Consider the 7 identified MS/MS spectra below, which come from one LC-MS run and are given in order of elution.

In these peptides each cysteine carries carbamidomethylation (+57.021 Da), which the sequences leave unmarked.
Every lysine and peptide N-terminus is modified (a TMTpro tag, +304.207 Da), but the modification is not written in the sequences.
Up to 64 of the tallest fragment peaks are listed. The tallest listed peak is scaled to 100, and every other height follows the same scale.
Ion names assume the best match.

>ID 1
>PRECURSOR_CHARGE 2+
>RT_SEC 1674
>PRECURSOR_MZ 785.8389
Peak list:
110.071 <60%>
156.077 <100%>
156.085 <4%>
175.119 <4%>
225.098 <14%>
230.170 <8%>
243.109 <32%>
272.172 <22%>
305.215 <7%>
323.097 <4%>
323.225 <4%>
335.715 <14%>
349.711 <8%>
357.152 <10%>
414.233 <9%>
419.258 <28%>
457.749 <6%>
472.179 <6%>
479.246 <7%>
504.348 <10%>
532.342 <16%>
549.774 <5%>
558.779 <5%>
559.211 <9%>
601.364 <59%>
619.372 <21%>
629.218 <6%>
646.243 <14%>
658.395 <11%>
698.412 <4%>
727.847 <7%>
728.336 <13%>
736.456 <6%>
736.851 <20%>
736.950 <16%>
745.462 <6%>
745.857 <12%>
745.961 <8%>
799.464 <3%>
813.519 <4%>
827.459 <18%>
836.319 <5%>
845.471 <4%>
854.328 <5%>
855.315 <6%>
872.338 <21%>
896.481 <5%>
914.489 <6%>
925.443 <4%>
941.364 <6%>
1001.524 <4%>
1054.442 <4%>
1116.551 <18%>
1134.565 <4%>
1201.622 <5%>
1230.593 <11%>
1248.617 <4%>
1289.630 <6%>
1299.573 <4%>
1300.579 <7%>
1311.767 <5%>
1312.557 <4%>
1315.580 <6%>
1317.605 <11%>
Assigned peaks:
- 156.077: y1
- 110.071: imm(H)
- 601.364: b3-H3PO4
- 243.109: y2
- 419.258: b1
- 872.338: y8
- 736.851: parent-H3PO4^2
- 827.459: b5-H3PO4
- 1116.551: b8-H3PO4
- 532.342: b2
- 646.243: y6
- 225.098: y2-H2O
- 1230.593: b9-H3PO4
- 504.348: a2
- 357.152: y3
- 559.211: y5
- 305.215: tag ion
- 472.179: y4
- 629.218: y6-NH3
- 855.315: y8-NH3
- 914.489: b6-H3PO4
- 941.364: y9-H3PO4
- 854.328: y8-H2O
- 1054.442: y10-H3PO4
- 925.443: b5
- 1001.524: b7-H3PO4
- 698.412: b4-H3PO4
Suggested sequence: NIS(+79.97)PESSDNSH (almost certain)
Formula: C54[13C]7H97N16[15N]2O28P; Matched intensity: 64%; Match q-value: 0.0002; Neutral mass: 1569.663 Da

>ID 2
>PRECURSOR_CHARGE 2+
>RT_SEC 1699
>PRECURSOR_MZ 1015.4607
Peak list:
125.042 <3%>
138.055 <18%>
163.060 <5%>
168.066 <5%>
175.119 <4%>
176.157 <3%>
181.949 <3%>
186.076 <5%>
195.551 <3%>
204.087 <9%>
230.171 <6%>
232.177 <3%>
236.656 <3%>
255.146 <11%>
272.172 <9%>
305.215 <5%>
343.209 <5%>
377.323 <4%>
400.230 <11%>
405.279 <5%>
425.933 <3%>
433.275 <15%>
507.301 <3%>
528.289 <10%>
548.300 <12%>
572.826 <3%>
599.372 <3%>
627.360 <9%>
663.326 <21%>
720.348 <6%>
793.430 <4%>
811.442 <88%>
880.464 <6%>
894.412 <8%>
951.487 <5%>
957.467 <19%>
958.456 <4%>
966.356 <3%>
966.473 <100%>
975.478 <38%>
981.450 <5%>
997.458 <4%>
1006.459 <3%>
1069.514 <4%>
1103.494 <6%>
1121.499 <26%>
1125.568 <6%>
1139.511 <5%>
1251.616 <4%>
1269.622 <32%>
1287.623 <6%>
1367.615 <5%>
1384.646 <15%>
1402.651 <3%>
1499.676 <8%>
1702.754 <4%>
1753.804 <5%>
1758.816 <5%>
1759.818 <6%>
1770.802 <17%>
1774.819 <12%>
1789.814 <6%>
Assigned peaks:
- 966.473: parent-H3PO4^2
- 811.442: y8
- 1269.622: y14-H3PO4
- 1121.499: b9-H3PO4
- 663.326: b3
- 1384.646: y15-H3PO4
- 433.275: b1
- 548.300: b2
- 255.146: y2-NH3
- 400.230: y4
- 528.289: y5
- 627.360: y6
- 272.172: y2
- 1499.676: y16-H3PO4
- 894.412: b6
- 880.464: y9-H3PO4
- 1125.568: y12-H3PO4
- 720.348: b4
- 981.450: b7
- 305.215: tag ion
- 405.279: a1
- 343.209: y3
- 793.430: y8-H2O
- 175.119: y1
- 1006.459: parent-H2O^2
Suggested sequence: QDDGSSSAS(+79.97)PSVQGAPR (highly likely)
Formula: C72[13C]7H130N23[15N]2O35P; Matched intensity: 64%; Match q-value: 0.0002; Neutral mass: 2028.907 Da

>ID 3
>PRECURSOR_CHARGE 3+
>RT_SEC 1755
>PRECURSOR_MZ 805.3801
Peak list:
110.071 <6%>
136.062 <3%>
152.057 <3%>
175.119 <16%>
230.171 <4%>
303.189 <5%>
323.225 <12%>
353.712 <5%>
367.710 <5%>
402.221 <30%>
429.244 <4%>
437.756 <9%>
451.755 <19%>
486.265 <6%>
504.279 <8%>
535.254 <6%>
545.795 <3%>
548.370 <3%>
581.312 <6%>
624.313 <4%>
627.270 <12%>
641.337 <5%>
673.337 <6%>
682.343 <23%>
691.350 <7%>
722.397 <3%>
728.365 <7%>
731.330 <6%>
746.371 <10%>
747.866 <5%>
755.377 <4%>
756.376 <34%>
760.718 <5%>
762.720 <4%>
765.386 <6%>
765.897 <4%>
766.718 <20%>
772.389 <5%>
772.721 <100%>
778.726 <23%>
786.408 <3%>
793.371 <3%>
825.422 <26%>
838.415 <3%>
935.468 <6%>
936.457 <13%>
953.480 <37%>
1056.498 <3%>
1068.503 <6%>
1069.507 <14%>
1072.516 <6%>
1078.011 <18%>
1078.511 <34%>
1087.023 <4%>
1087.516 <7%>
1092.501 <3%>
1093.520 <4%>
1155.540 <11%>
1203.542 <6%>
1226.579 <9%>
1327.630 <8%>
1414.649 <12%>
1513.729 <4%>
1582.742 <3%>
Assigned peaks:
- 772.721: parent-H3PO4^3
- 953.480: y8
- 402.221: b5-H3PO4^2
- 825.422: y7
- 682.343: b11-H3PO4^2
- 451.755: b6-H3PO4^2
- 175.119: y1
- 1069.507: b7-H2O
- 936.457: y8-NH3
- 1414.649: y13
- 1155.540: y10
- 746.371: b12-H3PO4^2
- 1226.579: y11
- 1327.630: y12
- 504.279: y4
- 1087.516: b7
- 728.365: y6
- 1068.503: y9
- 935.468: y8-H2O
- 535.254: b7-H2O^2
- 731.330: b11^2
- 581.312: b9-H3PO4^2
- 110.071: imm(H)
- 486.265: y4-H2O
- 303.189: b3^2
- 367.710: b4^2
- 641.337: y5
- 1513.729: y14
- 624.313: y5-NH3
- 545.795: b8-H3PO4^2
- 1582.742: y15-H3PO4
- 838.415: b14-H3PO4^2
Suggested sequence: SGRES(+79.97)VSTASDQPSHSLER (almost certain)
Formula: C88[13C]7H158N29[15N]2O40P; Matched intensity: 61%; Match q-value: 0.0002; Neutral mass: 2413.118 Da

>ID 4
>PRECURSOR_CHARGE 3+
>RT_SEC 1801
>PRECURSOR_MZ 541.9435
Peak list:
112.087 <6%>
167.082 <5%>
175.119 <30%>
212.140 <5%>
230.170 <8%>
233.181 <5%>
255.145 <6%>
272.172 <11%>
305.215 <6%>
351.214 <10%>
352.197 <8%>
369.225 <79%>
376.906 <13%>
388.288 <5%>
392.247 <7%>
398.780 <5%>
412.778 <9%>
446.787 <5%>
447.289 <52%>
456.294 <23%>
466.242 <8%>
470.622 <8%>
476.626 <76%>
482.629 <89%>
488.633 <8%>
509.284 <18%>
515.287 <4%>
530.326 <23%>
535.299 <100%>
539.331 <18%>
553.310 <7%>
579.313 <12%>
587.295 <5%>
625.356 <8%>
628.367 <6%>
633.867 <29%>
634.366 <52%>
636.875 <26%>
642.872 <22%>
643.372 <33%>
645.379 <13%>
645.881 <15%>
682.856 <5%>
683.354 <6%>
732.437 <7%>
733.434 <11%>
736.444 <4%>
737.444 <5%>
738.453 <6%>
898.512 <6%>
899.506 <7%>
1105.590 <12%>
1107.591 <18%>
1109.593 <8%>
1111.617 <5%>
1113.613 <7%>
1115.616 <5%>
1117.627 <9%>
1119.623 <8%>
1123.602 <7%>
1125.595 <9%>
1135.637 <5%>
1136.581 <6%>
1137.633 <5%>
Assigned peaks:
- 535.299: y5-H3PO4
- 369.225: y3
- 447.289: b3-H3PO4^2
- 175.119: y1
- 509.284: parent-H3PO4^3
- 579.313: b5-H3PO4^2
- 272.172: y2
- 351.214: y3-H2O
- 412.778: b2^2
- 352.197: y3-NH3
- 392.247: b1
- 305.215: tag ion
- 112.087: imm(R-NH3)
- 255.145: y2-NH3
Suggested sequence: SKS(+79.97)PS(+79.97)PPR (almost certain)
Formula: C52[13C]14H114N14[15N]4O24P2; Matched intensity: 34%; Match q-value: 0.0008; Neutral mass: 1622.809 Da

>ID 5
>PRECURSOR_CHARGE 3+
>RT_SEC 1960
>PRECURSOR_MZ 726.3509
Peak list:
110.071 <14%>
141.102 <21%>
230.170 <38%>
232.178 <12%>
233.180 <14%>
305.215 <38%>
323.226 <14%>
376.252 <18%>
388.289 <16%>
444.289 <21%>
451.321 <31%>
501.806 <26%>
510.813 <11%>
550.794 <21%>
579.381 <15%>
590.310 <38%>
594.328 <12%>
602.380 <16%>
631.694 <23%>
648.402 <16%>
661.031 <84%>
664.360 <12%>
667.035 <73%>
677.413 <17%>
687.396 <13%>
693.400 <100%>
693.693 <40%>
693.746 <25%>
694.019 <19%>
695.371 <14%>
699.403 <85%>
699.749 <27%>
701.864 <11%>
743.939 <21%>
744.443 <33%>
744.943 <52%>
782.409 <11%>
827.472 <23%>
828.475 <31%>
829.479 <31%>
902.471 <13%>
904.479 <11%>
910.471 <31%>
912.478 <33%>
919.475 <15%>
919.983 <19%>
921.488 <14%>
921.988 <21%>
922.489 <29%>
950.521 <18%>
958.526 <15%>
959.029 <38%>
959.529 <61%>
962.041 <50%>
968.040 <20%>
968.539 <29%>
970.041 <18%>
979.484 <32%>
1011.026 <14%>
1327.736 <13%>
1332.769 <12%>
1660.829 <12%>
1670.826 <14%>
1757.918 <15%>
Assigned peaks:
- 693.693: parent-H3PO4^3
- 305.215: tag ion
- 979.484: b7-H3PO4
- 910.471: b6
- 451.321: y1
- 501.806: y6-H3PO4^2
- 550.794: y6^2
- 376.252: b1
- 648.402: y3-H3PO4
- 579.381: y2
- 695.371: b4
- 902.471: y4
- 594.328: b3
- 782.409: b5
Suggested sequence: AMSTSQS(+79.97)PTRS(+79.97)QK (highly likely)
Formula: C71[13C]14H149N21[15N]4O34P2S; Matched intensity: 19%; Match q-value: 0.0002; Neutral mass: 2176.031 Da

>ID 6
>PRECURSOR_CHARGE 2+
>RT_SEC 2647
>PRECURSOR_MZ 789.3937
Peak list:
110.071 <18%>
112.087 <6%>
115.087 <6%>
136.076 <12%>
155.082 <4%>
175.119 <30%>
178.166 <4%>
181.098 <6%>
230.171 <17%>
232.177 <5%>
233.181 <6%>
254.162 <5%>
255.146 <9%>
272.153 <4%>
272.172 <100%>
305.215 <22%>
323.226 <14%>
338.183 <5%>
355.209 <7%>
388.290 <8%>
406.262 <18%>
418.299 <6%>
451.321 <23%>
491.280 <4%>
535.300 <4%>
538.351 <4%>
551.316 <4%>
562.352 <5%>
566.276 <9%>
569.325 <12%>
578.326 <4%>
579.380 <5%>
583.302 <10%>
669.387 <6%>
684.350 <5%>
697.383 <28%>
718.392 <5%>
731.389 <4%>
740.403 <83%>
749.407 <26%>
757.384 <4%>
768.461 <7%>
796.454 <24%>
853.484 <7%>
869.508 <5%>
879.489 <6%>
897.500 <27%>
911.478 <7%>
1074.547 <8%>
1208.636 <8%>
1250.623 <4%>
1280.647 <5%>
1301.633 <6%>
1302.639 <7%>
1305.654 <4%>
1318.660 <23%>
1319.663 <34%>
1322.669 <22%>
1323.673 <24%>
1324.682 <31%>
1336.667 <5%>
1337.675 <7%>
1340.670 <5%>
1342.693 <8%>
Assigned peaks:
- 272.172: y2
- 740.403: parent-H3PO4^2
- 175.119: y1
- 697.383: b3
- 897.500: b5
- 796.454: b4
- 305.215: tag ion
- 406.262: b1
- 136.076: imm(Y)
- 569.325: b2
- 583.302: y5-H3PO4
- 255.146: y2-NH3
- 1208.636: b8-H3PO4
- 1074.547: y9-H3PO4
- 355.209: y3-H3PO4
- 911.478: y8-H3PO4
- 768.461: a4
- 669.387: a3
- 879.489: b5-H2O
- 112.087: imm(R-NH3)
- 869.508: a5
- 254.162: y2-H2O
- 684.350: y6-H3PO4
- 551.316: b2-H2O
Suggested sequence: TYQVTPMT(+79.97)PR (almost certain)
Formula: C60[13C]7H110N15[15N]2O22PS; Matched intensity: 53%; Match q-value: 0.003; Neutral mass: 1576.773 Da

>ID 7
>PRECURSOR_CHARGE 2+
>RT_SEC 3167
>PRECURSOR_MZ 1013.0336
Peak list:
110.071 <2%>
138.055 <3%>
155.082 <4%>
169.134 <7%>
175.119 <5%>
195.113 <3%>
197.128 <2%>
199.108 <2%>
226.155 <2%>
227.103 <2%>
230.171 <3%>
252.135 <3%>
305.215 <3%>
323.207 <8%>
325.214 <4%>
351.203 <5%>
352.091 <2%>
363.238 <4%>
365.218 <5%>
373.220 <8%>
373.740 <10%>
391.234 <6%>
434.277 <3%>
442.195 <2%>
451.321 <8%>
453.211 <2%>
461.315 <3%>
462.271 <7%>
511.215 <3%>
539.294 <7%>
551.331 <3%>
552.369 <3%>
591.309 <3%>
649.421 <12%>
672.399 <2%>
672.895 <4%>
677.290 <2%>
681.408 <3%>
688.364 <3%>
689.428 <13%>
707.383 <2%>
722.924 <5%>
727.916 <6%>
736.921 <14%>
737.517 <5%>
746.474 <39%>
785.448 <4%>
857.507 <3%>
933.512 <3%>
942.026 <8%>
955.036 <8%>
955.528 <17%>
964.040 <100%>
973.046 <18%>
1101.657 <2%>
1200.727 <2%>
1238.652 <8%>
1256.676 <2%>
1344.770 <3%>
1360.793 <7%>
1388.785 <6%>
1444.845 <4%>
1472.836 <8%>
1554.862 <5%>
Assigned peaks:
- 964.040: parent-H3PO4^2
- 689.428: b3
- 373.220: y3
- 1238.652: y12-H3PO4
- 539.294: y5-H3PO4
- 1360.793: a10
- 1388.785: b10
- 175.119: y1
- 1554.862: b12-H3PO4
- 305.215: tag ion
- 461.315: b1
- 672.399: b3-NH3
- 707.383: y7-H3PO4
Suggested sequence: RIDFTPVSPAPS(+79.97)PTR (highly likely)
Formula: C81[13C]7H143N22[15N]2O28P; Matched intensity: 37%; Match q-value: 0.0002; Neutral mass: 2024.053 Da

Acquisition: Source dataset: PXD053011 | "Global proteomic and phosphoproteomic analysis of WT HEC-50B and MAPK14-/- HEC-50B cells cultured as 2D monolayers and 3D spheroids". The origin of the sample is Homo sapiens. The sample: strain: HEC-50B; material: cells; time: 12 days culture; extract: phosphopeptides (Fe-NTA enrichment); mixed conditions: wild type and MAPK14 knockout, 2D monolayer and 3D spheroid; fraction: 3. The enzyme used for digestion was trypsin. Data were collected with HCD fragmentation on Orbitrap Exploris 480.